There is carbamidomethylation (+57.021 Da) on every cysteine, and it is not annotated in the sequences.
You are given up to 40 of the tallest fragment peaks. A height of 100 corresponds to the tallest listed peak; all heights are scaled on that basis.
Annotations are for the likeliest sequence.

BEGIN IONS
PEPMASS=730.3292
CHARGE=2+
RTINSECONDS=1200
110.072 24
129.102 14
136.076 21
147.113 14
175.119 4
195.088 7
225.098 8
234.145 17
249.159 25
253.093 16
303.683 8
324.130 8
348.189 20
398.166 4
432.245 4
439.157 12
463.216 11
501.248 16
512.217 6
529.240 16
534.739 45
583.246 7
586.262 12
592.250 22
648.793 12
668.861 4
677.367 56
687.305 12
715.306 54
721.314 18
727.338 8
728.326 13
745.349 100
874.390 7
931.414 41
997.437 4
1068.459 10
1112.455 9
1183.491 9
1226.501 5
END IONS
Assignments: 110.072 H immonium, 129.102 y1-H2O, 136.076 Y immonium, 147.113 y1, 195.088 internal-HG, 225.098 internal-DH-CO, 234.145 y2, 249.159 a2, 253.093 internal-DH, 324.130 internal-HGE, 348.189 y3, 398.166 internal-PGQD, 439.157 internal-DHGE, 463.216 y4, 501.248 a4, 529.240 b4, 534.739 y10++, 583.246 y11-H2O++, 586.262 b5, 592.250 y11++, 648.793 y12++, 715.306 b6, 721.314 precursor-H2O++, 727.338 y7-H2O, 728.326 y7-NH3, 745.349 y7, 874.390 y8, 931.414 y9, 997.437 b9, 1068.459 y10, 1112.455 b10, 1183.491 y11, 1226.501 b11
Top hit: YLDHGEPGQDNSK
Assignment confidence: 99%
Chemical formula: C61H90N18O24
Share of listed intensity explained: 86%
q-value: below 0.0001
Precursor neutral mass: 1458.644 Da

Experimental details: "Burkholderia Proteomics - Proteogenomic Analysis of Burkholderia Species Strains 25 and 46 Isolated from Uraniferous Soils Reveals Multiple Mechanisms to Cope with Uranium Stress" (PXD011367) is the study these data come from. Organism(s): Burkholderia sp. H5.7(2011). Enzyme: trypsin. For these measurements the instrument was Q Exactive.